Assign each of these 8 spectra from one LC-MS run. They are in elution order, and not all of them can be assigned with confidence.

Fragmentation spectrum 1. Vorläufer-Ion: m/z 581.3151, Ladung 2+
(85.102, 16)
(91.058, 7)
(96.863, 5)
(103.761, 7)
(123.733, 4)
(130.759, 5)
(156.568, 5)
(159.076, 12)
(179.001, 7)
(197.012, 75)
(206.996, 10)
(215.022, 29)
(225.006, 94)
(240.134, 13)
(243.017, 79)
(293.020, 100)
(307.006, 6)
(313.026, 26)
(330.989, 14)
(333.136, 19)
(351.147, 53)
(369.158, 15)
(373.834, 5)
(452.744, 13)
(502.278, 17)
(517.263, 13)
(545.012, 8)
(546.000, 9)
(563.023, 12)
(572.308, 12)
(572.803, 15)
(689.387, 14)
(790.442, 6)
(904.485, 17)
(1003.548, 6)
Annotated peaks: 689.387 [y5], 790.442 [y6 +T], 904.485 [y7 +N], 452.744 [y7++], 1003.548 [y8 +V], 502.278 [y8++], 159.076 [b2 +GT], 240.134 [b3-H2O], 572.308 [parent-H2O++], 572.803 [parent-NH3++]
Rank 1: GTVNTEEKRK
P(correct): 0.90
Elemental formula: C47H84N16O18 | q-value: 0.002 | Neutral mass: 1160.616 Da

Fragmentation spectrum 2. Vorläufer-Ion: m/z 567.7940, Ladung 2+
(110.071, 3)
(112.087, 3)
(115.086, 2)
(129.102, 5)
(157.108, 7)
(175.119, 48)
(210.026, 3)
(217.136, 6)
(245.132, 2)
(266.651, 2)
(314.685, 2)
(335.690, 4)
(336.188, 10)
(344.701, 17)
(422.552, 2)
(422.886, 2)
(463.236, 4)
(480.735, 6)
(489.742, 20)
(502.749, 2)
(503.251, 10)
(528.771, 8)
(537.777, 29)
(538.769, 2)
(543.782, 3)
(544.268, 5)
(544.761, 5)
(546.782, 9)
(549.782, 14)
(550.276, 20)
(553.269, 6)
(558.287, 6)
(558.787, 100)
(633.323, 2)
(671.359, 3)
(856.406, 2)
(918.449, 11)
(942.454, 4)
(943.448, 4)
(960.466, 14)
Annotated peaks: 175.119 [y1 +R], 266.651 [y4++ +NSR], 344.701 [y5++ +R], 245.132 [b2 +MI], 960.466 [b8], 480.735 [b8++], 157.108 [y1-H2O], 336.188 [y5-NH3++], 942.454 [b8-H2O], 943.448 [b8-NH3], 217.136 [a2], 558.787 [parent-H2O++], 112.087 [Imm-R-NH3]
Rank 1: MISDRNSRR
P(correct): 0.85
Elemental formula: C43H79N19O15S | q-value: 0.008 | Neutral mass: 1133.573 Da

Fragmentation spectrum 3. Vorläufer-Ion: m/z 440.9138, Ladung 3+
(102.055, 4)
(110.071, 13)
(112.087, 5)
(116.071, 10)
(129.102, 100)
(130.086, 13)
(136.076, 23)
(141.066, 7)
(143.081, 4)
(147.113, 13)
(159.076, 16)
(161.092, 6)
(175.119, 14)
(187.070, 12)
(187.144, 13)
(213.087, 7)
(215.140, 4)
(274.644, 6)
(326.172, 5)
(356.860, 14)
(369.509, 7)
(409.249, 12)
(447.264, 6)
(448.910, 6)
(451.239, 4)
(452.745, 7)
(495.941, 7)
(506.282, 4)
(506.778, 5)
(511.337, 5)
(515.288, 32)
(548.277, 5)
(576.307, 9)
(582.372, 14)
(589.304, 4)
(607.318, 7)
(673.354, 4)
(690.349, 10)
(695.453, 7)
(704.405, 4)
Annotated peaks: 147.113 [y1 +K], 447.264 [y4 +GSR], 576.307 [y5 +E], 704.405 [y6 +K], 409.249 [y7++ +L], 515.288 [y9++ +PD], 129.102 [y1-H2O], 130.086 [y1-NH3], 506.282 [y9-H2O++], 506.778 [y9-NH3++], 326.172 [int(PDL)], 102.055 [Imm-E], 112.087 [Imm-R-NH3], 136.076 [Imm-Y]
Rank 1: YKPDLKEGSRK
P(correct): 0.99
Elemental formula: C58H97N17O18 | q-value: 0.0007 | Protein match: Protein SON (SON, P18583) | Neutral mass: 1319.720 Da

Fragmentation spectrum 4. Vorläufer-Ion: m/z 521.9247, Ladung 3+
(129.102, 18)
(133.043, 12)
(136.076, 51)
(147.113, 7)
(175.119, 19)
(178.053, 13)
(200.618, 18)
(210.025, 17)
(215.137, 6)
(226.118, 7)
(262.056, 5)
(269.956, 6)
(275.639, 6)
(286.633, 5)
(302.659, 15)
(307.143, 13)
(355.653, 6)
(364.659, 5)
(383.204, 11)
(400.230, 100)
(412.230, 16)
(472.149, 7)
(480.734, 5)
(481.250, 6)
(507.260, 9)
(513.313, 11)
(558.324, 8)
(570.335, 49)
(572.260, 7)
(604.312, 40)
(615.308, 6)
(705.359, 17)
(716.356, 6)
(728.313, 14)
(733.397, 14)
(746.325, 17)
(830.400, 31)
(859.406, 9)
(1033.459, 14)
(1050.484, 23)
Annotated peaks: 147.113 [y1 +K], 307.143 [y2 +C[+57.0215]], 507.260 [y4 +SL], 604.312 [y5 +P], 302.659 [y5++], 705.359 [y6 +T], 412.230 [b4], 572.260 [b5 +C[+57.0215]], 286.633 [b5++], 746.325 [b7 +SS], 859.406 [b8 +L], 480.734 [b9++ +T], 129.102 [y1-H2O], 728.313 [b7-H2O], 364.659 [b7-H2O++], 133.043 [Imm-C(cam)]
Rank 1: RSPAC[+57.0215]SSLTPSLC[+57.0215]K
P(correct): 0.99
Elemental formula: C63H110N20O22S2 | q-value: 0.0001 | Protein match: Sperm-associated antigen 5 (SPAG5, Q96R06) | Neutral mass: 1562.752 Da
Another precursor seems to contribute: LTRDETNYGIPQR (3+, m/z 521.60): 175.119 [y1], 215.137 [b2], 400.230 [y3], 513.313 [y4], 570.335 [y5], 615.308 [b5], 716.356 [b6], 733.397 [y6], 830.400 [b7], 1050.484 [b9]

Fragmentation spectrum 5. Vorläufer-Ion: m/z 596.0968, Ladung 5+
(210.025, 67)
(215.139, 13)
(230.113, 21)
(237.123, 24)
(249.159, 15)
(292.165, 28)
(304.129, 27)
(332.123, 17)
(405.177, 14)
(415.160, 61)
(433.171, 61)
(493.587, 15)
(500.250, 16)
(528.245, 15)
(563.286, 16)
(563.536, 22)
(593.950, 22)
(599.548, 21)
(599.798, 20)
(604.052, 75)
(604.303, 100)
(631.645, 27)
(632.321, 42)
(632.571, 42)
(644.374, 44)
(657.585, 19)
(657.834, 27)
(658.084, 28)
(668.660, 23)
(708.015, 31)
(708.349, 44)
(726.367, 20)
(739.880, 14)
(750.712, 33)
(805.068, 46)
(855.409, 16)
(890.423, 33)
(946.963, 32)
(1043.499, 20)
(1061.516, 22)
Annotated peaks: 726.367 [y6], 739.880 [y12++], 493.587 [y12+++], 890.423 [y15++ +GED], 593.950 [y15+++], 750.712 [y19+++], 805.068 [y20+++ +Y], 855.409 [b7], 946.963 [b16++], 631.645 [b16+++], 1061.516 [b18++ +TK], 708.015 [b18+++], 708.349 [y6-H2O], 332.123 [b3-H2O], 433.171 [b4-H2O]
Rank 1: EGYTIYKTQLGEDHEKTKESSEYLK
P(correct): 0.90
Elemental formula: C131H202N32O47 | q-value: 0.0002 | Neutral mass: 2975.448 Da

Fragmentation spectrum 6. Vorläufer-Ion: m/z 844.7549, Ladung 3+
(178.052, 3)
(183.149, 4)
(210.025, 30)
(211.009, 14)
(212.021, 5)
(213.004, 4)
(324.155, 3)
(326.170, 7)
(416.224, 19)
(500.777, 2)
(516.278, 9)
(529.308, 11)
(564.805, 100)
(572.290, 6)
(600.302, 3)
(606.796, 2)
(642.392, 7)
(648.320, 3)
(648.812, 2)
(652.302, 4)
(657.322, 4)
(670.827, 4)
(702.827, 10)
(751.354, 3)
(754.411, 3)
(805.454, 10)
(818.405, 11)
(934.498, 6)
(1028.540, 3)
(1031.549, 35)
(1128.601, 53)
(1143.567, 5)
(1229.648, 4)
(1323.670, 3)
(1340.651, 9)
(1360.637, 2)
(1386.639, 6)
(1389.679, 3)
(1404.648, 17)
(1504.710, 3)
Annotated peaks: 416.224 [y4], 529.308 [y5 +L], 642.392 [y6 +I], 805.454 [y7 +Y], 934.498 [y8 +E], 1031.549 [y9 +P], 516.278 [y9++], 1128.601 [y10 +P], 564.805 [y10++], 1229.648 [y11 +T], 1389.679 [y12 +C[+57.0215]], 1504.710 [y13 +D], 818.405 [b7], 1028.540 [b9 +PI], 1143.567 [b10 +D], 572.290 [b10++], 652.302 [b11++ +C[+57.0215]], 1404.648 [b12 +T], 702.827 [b12++], 751.354 [b13++ +P], 754.411 [b7-CH4SO], 1340.651 [b12-CH4SO], 1386.639 [b12-H2O], 324.155 [int(PPE)], 326.170 [int(DPI)], 600.302 [int(PPEYI)]
Rank 1: KKGLEM[+15.9949]DPIDC[+57.0215]TPPEYILPGSR
P(correct): 0.99
Elemental formula: C110H178N28O36S2 | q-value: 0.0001 | Neutral mass: 2531.243 Da

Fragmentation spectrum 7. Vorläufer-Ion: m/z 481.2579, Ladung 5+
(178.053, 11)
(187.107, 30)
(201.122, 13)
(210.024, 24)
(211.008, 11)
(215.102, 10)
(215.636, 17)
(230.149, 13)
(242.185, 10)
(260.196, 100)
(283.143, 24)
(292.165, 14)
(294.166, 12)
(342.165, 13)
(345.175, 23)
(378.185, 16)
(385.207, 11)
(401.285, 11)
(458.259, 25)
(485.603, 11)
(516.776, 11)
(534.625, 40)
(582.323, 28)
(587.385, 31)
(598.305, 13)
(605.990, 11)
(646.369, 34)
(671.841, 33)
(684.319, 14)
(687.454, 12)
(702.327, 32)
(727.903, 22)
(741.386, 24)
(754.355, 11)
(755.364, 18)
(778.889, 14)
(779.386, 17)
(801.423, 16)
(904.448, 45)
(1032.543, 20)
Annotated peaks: 260.196 [y2 +LK], 582.323 [y10++], 646.369 [y11++ +K], 727.903 [y12++ +Y], 485.603 [y12+++], 534.625 [y13+++ +F], 605.990 [y15+++ +DV], 230.149 [b2 +TK], 345.175 [b3 +D], 458.259 [b4 +I], 702.327 [b6 +ED], 242.185 [y2-H2O], 684.319 [b6-H2O], 801.423 [parent+++], 187.107 [int(DV-CO)], 215.102 [int(DV)], 292.165 [int(YK)]
Rank 1: TKDIEDVFYKYGAIRDIDLK
P(correct): 0.99
Elemental formula: C110H172N26O34 | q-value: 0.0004 | Neutral mass: 2401.253 Da

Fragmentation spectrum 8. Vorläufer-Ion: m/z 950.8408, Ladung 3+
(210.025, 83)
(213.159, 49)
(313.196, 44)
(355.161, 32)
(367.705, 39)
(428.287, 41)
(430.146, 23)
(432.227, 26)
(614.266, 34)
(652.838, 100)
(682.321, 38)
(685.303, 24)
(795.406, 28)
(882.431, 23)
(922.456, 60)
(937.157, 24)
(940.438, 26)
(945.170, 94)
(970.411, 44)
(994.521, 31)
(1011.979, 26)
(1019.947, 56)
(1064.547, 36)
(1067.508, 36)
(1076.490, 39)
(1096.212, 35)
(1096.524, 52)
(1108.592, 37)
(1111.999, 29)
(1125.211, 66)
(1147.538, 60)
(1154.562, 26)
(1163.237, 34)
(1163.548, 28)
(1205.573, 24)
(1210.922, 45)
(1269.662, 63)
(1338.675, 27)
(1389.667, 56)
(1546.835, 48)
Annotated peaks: 367.705 [y6++], 432.227 [y7++ +E], 652.838 [y11++], 1269.662 [y23++], 313.196 [b3 +VGR], 1108.592 [b11], 1546.835 [b15], 994.521 [b19++], 1338.675 [b25++], 945.170 [parent-NH3+++]
Rank 1: VGRPSNIGQAQPIIDQLAEEARAFNR
P(correct): 0.60
Neutral mass: 2849.501 Da

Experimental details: Organisms in this study: Homo sapiens and Mus musculus. Protein digestion was performed with trypsin. Instrument for these spectra: Q Exactive.